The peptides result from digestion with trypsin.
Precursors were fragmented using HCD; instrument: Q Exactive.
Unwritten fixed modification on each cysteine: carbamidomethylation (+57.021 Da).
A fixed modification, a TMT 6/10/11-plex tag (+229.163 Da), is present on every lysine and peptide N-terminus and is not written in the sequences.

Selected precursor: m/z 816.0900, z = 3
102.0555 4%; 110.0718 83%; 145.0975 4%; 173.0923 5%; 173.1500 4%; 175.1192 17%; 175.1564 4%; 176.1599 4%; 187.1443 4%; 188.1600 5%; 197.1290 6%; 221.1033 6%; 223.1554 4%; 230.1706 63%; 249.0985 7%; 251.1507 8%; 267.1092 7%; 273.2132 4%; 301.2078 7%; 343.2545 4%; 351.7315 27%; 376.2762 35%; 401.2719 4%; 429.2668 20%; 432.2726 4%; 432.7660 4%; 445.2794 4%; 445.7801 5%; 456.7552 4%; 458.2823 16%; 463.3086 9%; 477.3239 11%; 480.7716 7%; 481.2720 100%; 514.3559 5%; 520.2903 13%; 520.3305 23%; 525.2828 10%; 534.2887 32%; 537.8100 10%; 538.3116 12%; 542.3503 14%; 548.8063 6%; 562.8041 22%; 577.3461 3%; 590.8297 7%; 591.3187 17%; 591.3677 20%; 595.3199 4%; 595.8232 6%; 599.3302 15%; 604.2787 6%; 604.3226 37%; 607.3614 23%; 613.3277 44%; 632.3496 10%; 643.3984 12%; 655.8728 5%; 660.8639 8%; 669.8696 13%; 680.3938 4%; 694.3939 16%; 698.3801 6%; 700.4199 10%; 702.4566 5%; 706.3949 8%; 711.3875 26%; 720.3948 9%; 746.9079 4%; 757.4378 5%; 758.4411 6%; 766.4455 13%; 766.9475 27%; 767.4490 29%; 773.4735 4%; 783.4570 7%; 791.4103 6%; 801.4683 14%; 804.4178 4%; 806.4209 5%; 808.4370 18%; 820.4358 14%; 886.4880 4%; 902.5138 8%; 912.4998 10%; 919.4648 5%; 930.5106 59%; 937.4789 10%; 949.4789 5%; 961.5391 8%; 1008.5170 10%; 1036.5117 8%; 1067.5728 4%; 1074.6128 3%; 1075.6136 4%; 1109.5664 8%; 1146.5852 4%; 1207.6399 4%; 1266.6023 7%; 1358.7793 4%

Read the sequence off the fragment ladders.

The precursor, m/z 816.0900 with charge state 3+, has neutral mass 2445.248 Da.

y series | from C-terminus | start H2O + H+ (19.018):
y1 376.2762: +357.2584 = K(+229.16)
y2 477.3239: +101.0477 = T
y3 591.3677: +114.0438 = N
y4 706.3949: +115.0272 = D
y5 820.4358: +114.0409 = N
y6 949.4789: +129.0431 = E
y7 1036.5117: +87.0328 = S
y9 1266.6023: +230.0906 = a mass that would fit E + T, or M + V
From the last y ion to the intact peptide (MH+): 1179.65 = a stretch of undetermined residues

b ladder (N-terminus first), start = proton (1.007):
b1 301.2078: +300.2005 = A with the terminal +229.16
b2 429.2668: +128.0590 = Q
b3 542.3503: +113.0835 = L/I
b4 643.3984: +101.0481 = T
b5 700.4199: +57.0215 = G
b6 801.4683: +101.0484 = T
b7 930.5106: +129.0423 = E
b8 1067.5728: +137.0622 = H

Between the cleavages of b 1067.5728 and y 1266.6023, by the precursor mass: 113.09 = L/I

Sequence with mass gaps: AQLTGTEHL<gap 230.0906>SENDNTK. Read L as L or I.

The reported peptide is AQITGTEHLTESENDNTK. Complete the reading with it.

TE accounts for the 230.0906 gap (calc. 230.090).
Peptide mass: 2445.239 Da (calculated).

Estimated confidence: confident
Annotation: 376.2762: y1+, 477.3239: y2+, 591.3677: y3+, 706.3949: y4+, 820.4358: y5+, 949.4789: y6+, 1036.5117: y7+, 1266.6023: y9+, 301.2078: b1+, 429.2668: b2+, 542.3503: b3+, 643.3984: b4+, 700.4199: b5+, 801.4683: b6+, 930.5106: b7+, 1067.5728: b8+, 534.2887: b8++, 590.8297: b9++, 783.4570: b6-H2O+, 912.4998: b7-H2O+, 525.2828: b8-H2O++, 632.3496: b10-H2O++, 273.2132: a1+, 401.2719: a2+, 514.3559: a3+, 773.4735: a6+, 902.5138: a7+, 102.0555: Imm-E, 110.0718: Imm-H, 230.1706: intact tag